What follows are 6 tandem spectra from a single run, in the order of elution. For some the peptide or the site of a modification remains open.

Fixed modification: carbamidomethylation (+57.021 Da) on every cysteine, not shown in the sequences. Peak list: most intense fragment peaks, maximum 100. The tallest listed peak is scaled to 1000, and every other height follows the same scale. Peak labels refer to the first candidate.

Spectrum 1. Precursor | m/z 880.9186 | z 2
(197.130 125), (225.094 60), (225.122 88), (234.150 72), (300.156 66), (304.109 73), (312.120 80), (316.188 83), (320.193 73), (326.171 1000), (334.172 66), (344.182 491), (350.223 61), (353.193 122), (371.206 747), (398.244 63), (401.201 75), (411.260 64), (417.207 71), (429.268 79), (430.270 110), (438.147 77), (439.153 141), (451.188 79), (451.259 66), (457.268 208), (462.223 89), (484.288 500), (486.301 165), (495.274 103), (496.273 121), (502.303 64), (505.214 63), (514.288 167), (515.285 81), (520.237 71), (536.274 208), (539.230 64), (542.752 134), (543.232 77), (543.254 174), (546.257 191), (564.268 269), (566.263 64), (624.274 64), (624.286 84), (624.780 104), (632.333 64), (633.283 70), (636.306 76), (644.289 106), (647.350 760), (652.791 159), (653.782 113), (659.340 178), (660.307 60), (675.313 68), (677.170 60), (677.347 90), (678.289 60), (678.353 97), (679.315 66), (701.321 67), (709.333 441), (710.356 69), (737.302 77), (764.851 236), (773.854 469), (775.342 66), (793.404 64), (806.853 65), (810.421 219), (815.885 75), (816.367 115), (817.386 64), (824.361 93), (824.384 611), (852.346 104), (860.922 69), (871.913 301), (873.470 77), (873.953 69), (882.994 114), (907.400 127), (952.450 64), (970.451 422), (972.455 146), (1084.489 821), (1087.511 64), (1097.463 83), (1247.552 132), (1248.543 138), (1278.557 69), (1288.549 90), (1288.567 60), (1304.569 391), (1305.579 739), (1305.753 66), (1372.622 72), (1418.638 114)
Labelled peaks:
371.206 y3
484.288 y4
647.350 y5
810.421 y6
970.451 y7
1084.489 y8
542.752 y8²⁺
1247.552 y9
624.274 y9²⁺
1304.569 y10
652.791 y10²⁺
709.333 y11²⁺
773.854 y12²⁺
824.384 y13²⁺
344.182 b3
457.268 b4
514.288 b5
677.347 b6
353.193 y3-H2O
952.450 y7-H2O
644.289 y10-NH3²⁺
764.851 y12-H2O²⁺
197.130 b2-H2O
326.171 b3-H2O
496.273 b5-H2O
659.340 b6-H2O
1097.463 b9-NH3
1372.622 b11-H2O
316.188 a3
429.268 a4
871.913 precursor-H2O²⁺
300.156 ELG internal
401.201 TELG internal
438.147 YNC internal
543.254 y8²⁺+i
Candidates: {"ITELGYNCYYIHSK": "99%"}
Elemental formula: C80H117N19O24S; Residues the ladder does not order: H12-K14

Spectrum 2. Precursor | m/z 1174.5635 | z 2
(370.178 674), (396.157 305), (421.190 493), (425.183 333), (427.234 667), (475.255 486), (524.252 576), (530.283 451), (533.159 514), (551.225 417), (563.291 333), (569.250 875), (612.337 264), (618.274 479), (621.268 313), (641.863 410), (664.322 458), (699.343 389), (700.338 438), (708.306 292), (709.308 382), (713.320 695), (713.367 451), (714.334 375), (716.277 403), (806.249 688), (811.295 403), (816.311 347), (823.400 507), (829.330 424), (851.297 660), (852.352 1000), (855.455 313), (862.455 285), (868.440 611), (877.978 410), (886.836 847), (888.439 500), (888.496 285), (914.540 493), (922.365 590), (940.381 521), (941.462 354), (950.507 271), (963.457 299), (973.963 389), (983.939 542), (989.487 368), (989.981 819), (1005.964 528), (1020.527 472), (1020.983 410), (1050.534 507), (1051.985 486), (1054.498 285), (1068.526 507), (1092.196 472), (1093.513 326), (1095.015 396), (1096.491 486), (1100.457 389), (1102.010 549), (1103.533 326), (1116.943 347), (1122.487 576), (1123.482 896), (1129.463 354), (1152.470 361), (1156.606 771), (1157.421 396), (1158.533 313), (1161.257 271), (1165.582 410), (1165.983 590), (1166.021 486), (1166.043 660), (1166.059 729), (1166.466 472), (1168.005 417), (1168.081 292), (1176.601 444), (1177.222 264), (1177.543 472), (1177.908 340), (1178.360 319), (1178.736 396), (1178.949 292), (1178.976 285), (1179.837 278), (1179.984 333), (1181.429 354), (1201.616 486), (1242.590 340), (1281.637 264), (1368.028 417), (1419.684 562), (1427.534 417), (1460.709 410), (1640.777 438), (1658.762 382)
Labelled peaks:
421.190 y3
621.268 y5
708.306 y6
852.352 y8
989.487 y19²⁺
713.320 b8
1068.526 b11
922.365 y9-NH3
425.183 b5-NH3
524.252 b6-NH3
823.400 b9-H2O
1050.534 b11-H2O
1166.043 precursor-NH3²⁺
989.981 y19²⁺+i
Candidates: {"NAANAVGDKINEVISGSSAECNK": "70%", "VPASENTNESRSRSSSIENQR": "10%"}

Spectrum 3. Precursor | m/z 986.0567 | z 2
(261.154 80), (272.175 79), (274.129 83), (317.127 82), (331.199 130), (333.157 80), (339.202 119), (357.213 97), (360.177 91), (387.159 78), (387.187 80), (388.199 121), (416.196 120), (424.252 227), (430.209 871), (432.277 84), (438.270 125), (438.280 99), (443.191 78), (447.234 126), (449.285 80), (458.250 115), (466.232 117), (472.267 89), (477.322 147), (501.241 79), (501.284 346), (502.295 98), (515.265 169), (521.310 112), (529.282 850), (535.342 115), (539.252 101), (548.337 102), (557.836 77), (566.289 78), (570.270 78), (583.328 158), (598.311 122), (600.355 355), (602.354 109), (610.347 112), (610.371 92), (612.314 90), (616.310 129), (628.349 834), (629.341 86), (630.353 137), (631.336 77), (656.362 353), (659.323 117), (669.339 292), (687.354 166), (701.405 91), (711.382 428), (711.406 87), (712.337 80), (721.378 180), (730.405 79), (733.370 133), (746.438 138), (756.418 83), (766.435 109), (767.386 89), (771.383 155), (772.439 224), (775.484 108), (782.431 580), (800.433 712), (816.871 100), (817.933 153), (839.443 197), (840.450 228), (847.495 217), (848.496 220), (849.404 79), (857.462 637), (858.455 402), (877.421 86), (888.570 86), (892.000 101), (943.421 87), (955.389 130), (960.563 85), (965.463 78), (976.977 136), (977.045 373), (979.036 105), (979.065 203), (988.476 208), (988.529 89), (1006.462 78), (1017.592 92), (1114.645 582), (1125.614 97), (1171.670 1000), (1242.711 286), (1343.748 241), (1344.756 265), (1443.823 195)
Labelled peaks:
432.277 y4
746.438 y7
847.495 y8
960.563 y9
1017.592 y10
1114.645 y11
557.836 y11²⁺
1171.670 y12
1242.711 y13
1343.748 y14
430.209 b4
529.282 b5
628.349 b6
800.433 b8
857.462 b9
892.000 y18-H2O²⁺
610.347 b6-H2O
711.382 b7-H2O
782.431 b8-H2O
839.443 b9-H2O
501.284 a5
600.355 a6
772.439 a8
977.045 precursor-H2O²⁺
317.127 GVC internal
416.196 GVCV internal
848.496 y8+i
1344.756 y14+i
Candidates: {"IGVCVVTAGPGLTNTVTAIK": "99%"}
Elemental formula: C86H151N23O27S; Residues the ladder does not order: I1-C4, N14-V16, T17-K20

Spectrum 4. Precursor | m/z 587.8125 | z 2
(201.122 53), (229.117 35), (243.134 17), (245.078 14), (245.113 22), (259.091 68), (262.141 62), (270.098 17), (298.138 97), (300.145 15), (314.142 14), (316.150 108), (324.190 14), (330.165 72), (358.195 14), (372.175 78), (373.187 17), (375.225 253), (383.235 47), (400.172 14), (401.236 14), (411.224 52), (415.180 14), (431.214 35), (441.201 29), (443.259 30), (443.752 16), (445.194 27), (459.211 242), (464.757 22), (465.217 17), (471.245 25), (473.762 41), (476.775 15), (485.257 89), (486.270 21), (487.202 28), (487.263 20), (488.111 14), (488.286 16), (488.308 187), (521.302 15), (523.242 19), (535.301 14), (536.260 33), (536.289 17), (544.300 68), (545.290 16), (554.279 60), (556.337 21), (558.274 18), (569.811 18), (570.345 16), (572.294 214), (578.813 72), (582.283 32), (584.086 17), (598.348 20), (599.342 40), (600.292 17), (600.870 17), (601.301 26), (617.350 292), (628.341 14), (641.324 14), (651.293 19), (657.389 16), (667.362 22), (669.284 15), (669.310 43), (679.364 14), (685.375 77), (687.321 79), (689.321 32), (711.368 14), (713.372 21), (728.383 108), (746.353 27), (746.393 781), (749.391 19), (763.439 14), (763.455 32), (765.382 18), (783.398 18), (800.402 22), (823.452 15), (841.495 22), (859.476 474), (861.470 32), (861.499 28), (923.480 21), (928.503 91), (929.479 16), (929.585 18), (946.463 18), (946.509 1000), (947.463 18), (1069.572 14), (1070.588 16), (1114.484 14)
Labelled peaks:
262.141 y2
375.225 y3
488.308 y4
617.350 y5
746.393 y6
859.476 y7
946.509 y8
473.762 y8²⁺
229.117 b2
316.150 b3
558.274 b5
687.321 b6
800.402 b7
245.113 y2-NH3
358.195 y3-NH3
599.342 y5-H2O
728.383 y6-H2O
928.503 y8-H2O
929.479 y8-NH3
464.757 y8-H2O²⁺
521.302 y9-H2O²⁺
298.138 b3-H2O
411.224 b4-H2O
669.310 b6-H2O
201.122 a2
578.813 precursor-H2O²⁺
243.134 LE internal
259.091 EE internal
330.165 SLE internal
372.175 LEE internal
459.211 SLEE internal
471.245 EILD internal
485.257 LEEI internal
Candidates: {"DLSLEEILDK": "99%"}
Elemental formula: C51H87N11O20; Residues the ladder does not order: D1-L2, D9-K10

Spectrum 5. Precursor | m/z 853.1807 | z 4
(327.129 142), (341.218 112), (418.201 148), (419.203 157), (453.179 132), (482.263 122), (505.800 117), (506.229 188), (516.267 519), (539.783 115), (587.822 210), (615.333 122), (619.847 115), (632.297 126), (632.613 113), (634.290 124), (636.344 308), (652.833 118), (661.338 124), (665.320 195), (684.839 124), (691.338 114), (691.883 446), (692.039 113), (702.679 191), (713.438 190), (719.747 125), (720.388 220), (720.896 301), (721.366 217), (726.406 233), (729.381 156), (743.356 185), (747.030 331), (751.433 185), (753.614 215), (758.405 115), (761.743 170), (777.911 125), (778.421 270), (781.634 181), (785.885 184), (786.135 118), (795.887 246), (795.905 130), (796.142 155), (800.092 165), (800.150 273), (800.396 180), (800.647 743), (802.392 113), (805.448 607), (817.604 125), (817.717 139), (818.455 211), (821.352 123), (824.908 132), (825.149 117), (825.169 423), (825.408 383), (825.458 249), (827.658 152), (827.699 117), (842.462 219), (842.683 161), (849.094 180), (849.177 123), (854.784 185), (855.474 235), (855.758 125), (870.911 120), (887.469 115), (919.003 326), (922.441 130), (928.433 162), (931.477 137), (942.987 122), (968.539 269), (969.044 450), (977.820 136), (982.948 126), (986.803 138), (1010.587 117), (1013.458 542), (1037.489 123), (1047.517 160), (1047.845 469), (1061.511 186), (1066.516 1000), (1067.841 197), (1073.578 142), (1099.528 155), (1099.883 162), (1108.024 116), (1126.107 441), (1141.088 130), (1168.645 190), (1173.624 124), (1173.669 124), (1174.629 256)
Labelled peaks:
341.218 y3
713.438 y6
1173.624 y10
652.833 y11²⁺
721.366 y12²⁺
777.911 y13²⁺
1141.088 y19²⁺
1047.517 y27³⁺
785.885 y27⁴⁺
1066.516 y28³⁺
1099.528 y29³⁺
824.908 y29⁴⁺
482.263 b5
928.433 b17²⁺
702.679 b19³⁺
665.320 b7-H2O
786.135 y27⁴⁺+i
1047.845 y27³⁺+i
Candidates: {"IVGPDNSPYADHIFTLDIHMPTDFPFKPPK": "90%"}
Elemental formula: C160H233N37O44S; Residues the ladder does not order: P4-D5, N6-D11, H12-D17, P21-F24, P25-K27, P28-K30

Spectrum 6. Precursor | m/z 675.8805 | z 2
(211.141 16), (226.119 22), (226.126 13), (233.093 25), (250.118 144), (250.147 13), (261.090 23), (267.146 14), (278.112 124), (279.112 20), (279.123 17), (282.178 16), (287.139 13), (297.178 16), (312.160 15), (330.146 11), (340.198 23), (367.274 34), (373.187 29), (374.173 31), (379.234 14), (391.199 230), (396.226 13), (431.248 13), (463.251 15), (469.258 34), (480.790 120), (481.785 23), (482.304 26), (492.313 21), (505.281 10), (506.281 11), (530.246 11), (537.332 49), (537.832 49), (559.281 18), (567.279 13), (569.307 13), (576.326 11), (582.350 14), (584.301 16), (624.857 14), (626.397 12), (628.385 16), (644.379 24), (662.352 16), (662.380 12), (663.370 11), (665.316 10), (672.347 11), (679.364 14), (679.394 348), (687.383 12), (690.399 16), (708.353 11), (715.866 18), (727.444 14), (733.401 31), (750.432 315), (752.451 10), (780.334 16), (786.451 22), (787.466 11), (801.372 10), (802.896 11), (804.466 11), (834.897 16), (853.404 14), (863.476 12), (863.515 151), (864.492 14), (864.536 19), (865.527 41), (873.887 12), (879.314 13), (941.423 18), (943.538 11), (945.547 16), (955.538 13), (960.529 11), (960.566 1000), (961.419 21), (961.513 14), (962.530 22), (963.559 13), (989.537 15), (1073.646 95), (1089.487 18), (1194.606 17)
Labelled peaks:
469.258 y3
582.350 y4
679.394 y5
340.198 y5²⁺
750.432 y6
863.515 y7
960.566 y8
480.790 y8²⁺
1073.646 y9
537.332 y9²⁺
278.112 b2
391.199 b3
733.401 y6-NH3
943.538 y8-NH3
261.090 b2-NH3
373.187 b3-H2O
374.173 b3-NH3
584.301 b5-NH3
864.492 b8-H2O
250.118 a2
379.234 PLAP internal
505.281 PIFF internal
537.832 y9²⁺+i
Candidates: {"NYLPLAPIFFR": "99%"}
Elemental formula: C68H99N15O14; Residues the ladder does not order: N1-Y2, F9-R11

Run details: Derived from Adineta vaga. Proteolysis was carried out with trypsin. The mass spectrometer was timsTOF Pro.